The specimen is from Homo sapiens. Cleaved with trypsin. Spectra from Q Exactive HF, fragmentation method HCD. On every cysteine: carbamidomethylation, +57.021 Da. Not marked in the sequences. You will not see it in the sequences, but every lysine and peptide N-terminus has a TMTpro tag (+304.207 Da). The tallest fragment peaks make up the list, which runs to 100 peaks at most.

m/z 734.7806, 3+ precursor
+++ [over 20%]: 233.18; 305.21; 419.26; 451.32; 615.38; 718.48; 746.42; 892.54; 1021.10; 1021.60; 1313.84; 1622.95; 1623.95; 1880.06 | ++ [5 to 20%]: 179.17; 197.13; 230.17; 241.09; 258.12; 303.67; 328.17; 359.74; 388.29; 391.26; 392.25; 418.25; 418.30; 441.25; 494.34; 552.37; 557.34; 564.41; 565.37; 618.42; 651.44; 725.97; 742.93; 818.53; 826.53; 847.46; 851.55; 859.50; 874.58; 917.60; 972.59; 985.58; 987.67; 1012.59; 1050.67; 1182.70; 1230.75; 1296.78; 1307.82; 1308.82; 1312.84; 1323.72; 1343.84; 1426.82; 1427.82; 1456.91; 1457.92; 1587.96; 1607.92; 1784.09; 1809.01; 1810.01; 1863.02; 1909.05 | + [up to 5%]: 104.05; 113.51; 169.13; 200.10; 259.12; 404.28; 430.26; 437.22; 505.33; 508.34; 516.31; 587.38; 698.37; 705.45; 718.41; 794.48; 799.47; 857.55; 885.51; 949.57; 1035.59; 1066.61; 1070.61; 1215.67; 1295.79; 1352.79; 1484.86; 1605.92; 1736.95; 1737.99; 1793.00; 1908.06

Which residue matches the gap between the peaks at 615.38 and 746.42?
With a residue mass of 131.04, methionine (M) matches the gap of 131.04.

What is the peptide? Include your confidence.
#1 NPVMILNELRPGLK (99%)

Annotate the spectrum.
419.26 [b1], 718.48 [y4], 451.32 [y1], 305.21 [intact tag], 892.54 [y13++], 746.42 [b4], 615.38 [b3], 1343.84 [y9], 391.26 [a1], 1230.75 [y8], 494.34 [y6++], 1587.96 [y11], 1784.09 [y13], 859.50 [b5], 1457.92 [y10 isotope], 972.59 [b6], 1456.91 [y10], 328.17 [int PVM], 564.41 [y2], 441.25 [int PVMI], 742.93 [b10++], 987.67 [y6], 874.58 [y5], 359.74 [y4++], 857.55 [y5-NH3], 516.31 [b2], 587.38 [a3], 104.05 [immonium M], 794.48 [y11++], 1215.67 [b8], 1484.86 [b10]

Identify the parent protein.
Double-stranded RNA-specific editase 1 (ADARB1, P78563), residues 235 to 248.

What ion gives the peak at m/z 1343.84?
At m/z 1343.84 the ion is y9, which denotes the last 9 residues (LNELRPGLK), charge 1+.